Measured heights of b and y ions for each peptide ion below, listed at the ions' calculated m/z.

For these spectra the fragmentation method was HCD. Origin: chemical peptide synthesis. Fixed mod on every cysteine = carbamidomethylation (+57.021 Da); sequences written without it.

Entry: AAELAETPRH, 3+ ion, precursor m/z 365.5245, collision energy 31
(143.081, 51.0) <b2>, (156.077, 27.0) <y1>, (205.119, 6.0) <y3^2>, (255.643, 11.0) <y4^2>, (272.124, 10.0) <b3>, (312.178, 5.0) <y2>,
(320.164, 5.0) <y5^2>, (355.683, 15.0) <y6^2>, (385.208, 3.0) <b4>, (409.231, 82.0) <y3>, (412.225, 9.0) <y7^2>, (456.245, 1.0) <b5>,
(476.746, 1.0) <y8^2>, (510.278, 71.0) <y4>, (639.321, 69.0) <y5>, (710.358, 100.0) <y6>, (823.442, 16.0) <y7>

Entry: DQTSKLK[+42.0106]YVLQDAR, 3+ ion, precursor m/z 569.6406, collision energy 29
(175.119, 5.0) <y1>, (244.093, 36.0) <b2>, (245.124, 3.0) <y4^2>, (246.156, 46.0) <y2>, (301.666, 7.0) <y5^2>, (345.140, 5.0) <b3>,
(351.201, 3.0) <y6^2>, (361.183, 14.0) <y3>, (422.232, 6.0) <b7^2>, (489.242, 49.0) <y4>, (503.764, 5.0) <b8^2>, (517.785, 1.0) <y8^2>,
(602.326, 85.0) <y5>, (638.375, 13.0) <y10^2>, (673.352, 5.0) <b6>, (681.891, 28.0) <y11^2>, (701.394, 36.0) <y6>, (732.414, 100.0) <y12^2>,
(843.457, 14.0) <b7>, (864.457, 38.0) <y7>, (1006.520, 14.0) <b8>, (1034.563, 15.0) <y8>, (1105.589, 7.0) <b9>, (1147.647, 10.0) <y9>,
(1218.673, 4.0) <b10>

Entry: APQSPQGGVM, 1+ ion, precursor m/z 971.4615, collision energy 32
(169.097, 4.0) <b2>, (297.156, 10.0) <b3>, (384.188, 23.0) <b4>, (481.241, 2.0) <b5>, (491.228, 8.0) <y5>, (588.281, 100.0) <y6>,
(609.299, 10.0) <b6>, (666.321, 5.0) <b7>, (675.313, 25.0) <y7>, (723.342, 9.0) <b8>, (803.372, 2.0) <y8>, (822.410, 16.0) <b9>,
(900.424, 12.0) <y9>

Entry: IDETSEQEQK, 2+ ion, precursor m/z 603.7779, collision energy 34
(147.113, 41.0) <y1>, (229.118, 100.0) <b2>, (275.171, 26.0) <y2>, (358.161, 9.0) <b3>, (404.214, 22.0) <y3>, (532.273, 30.0) <y4>,
(661.315, 24.0) <y5>, (748.347, 76.0) <y6>, (849.395, 77.0) <y7>, (978.437, 69.0) <y8>, (1093.464, 97.0) <y9>

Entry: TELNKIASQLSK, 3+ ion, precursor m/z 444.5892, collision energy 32
(147.113, 15.0) <y1>, (231.098, 53.0) <b2>, (234.145, 32.0) <y2>, (281.663, 1.0) <y5^2>, (344.182, 4.0) <b3>, (347.229, 20.0) <y3>,
(437.771, 19.0) <y8^2>, (475.287, 7.0) <y4>, (494.793, 18.0) <y9^2>, (551.335, 23.0) <y10^2>, (562.320, 38.0) <y5>, (586.320, 4.0) <b5>,
(615.856, 11.0) <y11^2>, (633.357, 100.0) <y6>, (699.404, 3.0) <b6>, (746.441, 59.0) <y7>, (874.536, 19.0) <y8>, (988.579, 7.0) <y9>

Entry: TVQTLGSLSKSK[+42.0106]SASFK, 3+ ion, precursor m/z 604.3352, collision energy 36
(147.113, 74.0) <y1>, (201.123, 77.0) <b2>, (294.181, 33.0) <y2>, (329.182, 19.0) <b3>, (381.213, 33.0) <y3>, (462.761, 11.0) <y8^2>,
(506.277, 20.0) <y9^2>, (539.282, 33.0) <y5>, (562.819, 11.0) <y10^2>, (606.335, 29.0) <y11^2>, (634.846, 100.0) <y12^2>, (691.388, 55.0) <y13^2>,
(709.388, 30.0) <y6>, (741.912, 35.0) <y14^2>, (796.420, 93.0) <y7>, (805.941, 20.0) <y15^2>, (924.515, 46.0) <y8>, (1011.547, 78.0) <y9>,
(1124.631, 23.0) <y10>, (1211.663, 8.0) <y11>, (1268.684, 52.0) <y12>

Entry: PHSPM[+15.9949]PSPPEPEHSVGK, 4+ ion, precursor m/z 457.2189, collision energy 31
(147.113, 3.0) <y1>, (204.134, 10.0) <y2>, (210.106, 2.0) <b4^2>, (235.119, 16.0) <b2>, (283.623, 19.0) <b5^2>, (303.203, 3.0) <y3>,
(322.151, 7.0) <b3>, (359.517, 6.0) <y10^3>, (375.666, 11.0) <b7^2>, (377.198, 5.0) <y7^2>, (390.235, 4.0) <y4>, (419.204, 4.0) <b4>,
(420.879, 1.0) <y12^3>, (441.719, 2.0) <y8^2>, (490.246, 16.0) <y9^2>, (502.242, 3.0) <y14^3>, (527.294, 4.0) <y5>, (538.772, 100.0) <y10^2>,
(566.239, 34.0) <b5>, (582.288, 3.0) <y11^2>, (630.815, 2.0) <y12^2>, (753.389, 20.0) <y7>, (882.432, 2.0) <y8>, (979.484, 11.0) <y9>,
(1076.537, 2.0) <y10>

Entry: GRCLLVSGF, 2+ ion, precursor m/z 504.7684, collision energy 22
(166.086, 49.0) <y1>, (223.108, 53.0) <y2>, (300.668, 2.0) <b5^2>, (310.140, 54.0) <y3>, (393.718, 4.0) <b7^2>, (409.208, 12.0) <y4>,
(422.229, 8.0) <b8^2>, (487.245, 6.0) <b4>, (522.292, 2.0) <y5>, (600.329, 27.0) <b5>, (699.397, 100.0) <b6>, (786.429, 45.0) <b7>,
(843.451, 31.0) <b8>

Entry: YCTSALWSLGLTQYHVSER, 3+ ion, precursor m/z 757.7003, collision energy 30
(175.119, 18.0) <y1>, (304.162, 7.0) <y2>, (314.164, 6.0) <y5^2>, (324.101, 100.0) <b2>, (391.194, 55.0) <y3>, (395.696, 8.0) <y6^2>,
(425.149, 14.0) <b3>, (490.262, 30.0) <y4>, (510.249, 28.0) <y8^2>, (566.791, 11.0) <y9^2>, (583.218, 6.0) <b5>, (595.302, 43.0) <y10^2>,
(627.321, 50.0) <y5>, (651.844, 37.0) <y11^2>, (695.360, 84.0) <y12^2>, (788.399, 94.0) <y13^2>, (790.384, 48.0) <y6>, (844.941, 49.0) <y14^2>,
(880.460, 17.0) <y15^2>, (918.443, 38.0) <y7>, (923.976, 36.0) <y16^2>, (974.500, 63.0) <y17^2>, (1019.490, 85.0) <y8>, (1054.515, 10.0) <y18^2>,
(1132.575, 25.0) <y9>, (1189.596, 98.0) <y10>, (1302.680, 27.0) <y11>, (1389.712, 51.0) <y12>, (1575.791, 13.0) <y13>

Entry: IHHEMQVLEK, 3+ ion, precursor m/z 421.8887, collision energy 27
(147.113, 56.0) <y1>, (194.608, 3.0) <b3^2>, (195.123, 2.0) <y3^2>, (244.658, 4.0) <y4^2>, (251.150, 18.0) <b2>, (259.130, 22.0) <b4^2>,
(276.155, 41.0) <y2>, (308.687, 2.0) <y5^2>, (324.650, 22.0) <b5^2>, (374.207, 4.0) <y6^2>, (388.209, 35.0) <b3>, (388.679, 80.0) <b6^2>,
(389.239, 67.0) <y3>, (438.213, 36.0) <b7^2>, (488.308, 68.0) <y4>, (494.755, 8.0) <b8^2>, (507.258, 44.0) <y8^2>, (517.252, 49.0) <b4>,
(559.277, 3.0) <b9^2>, (575.787, 100.0) <y9^2>, (616.366, 28.0) <y5>, (648.292, 25.0) <b5>, (747.407, 9.0) <y6>, (776.351, 22.0) <b6>,
(875.419, 16.0) <b7>, (876.450, 18.0) <y7>, (988.503, 2.0) <b8>, (1013.508, 5.0) <y8>

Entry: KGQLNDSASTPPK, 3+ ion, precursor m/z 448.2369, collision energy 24
(147.113, 4.0) <y1>, (171.113, 2.0) <y3^2>, (186.124, 2.0) <b2>, (221.637, 2.0) <y4^2>, (244.166, 12.0) <y2>, (265.153, 4.0) <y5^2>,
(271.158, 6.0) <b5^2>, (314.182, 11.0) <b3>, (328.672, 13.0) <b6^2>, (341.218, 100.0) <y3>, (344.187, 2.0) <y7^2>, (372.188, 14.0) <b7^2>,
(407.706, 2.0) <b8^2>, (427.266, 21.0) <b4>, (442.266, 16.0) <y4>, (451.222, 3.0) <b9^2>, (529.298, 73.0) <y5>, (541.309, 10.0) <b5>,
(600.335, 55.0) <y6>, (656.336, 46.0) <b6>, (687.367, 15.0) <y7>, (743.368, 26.0) <b7>, (802.394, 10.0) <y8>, (814.405, 17.0) <b8>,
(901.437, 2.0) <b9>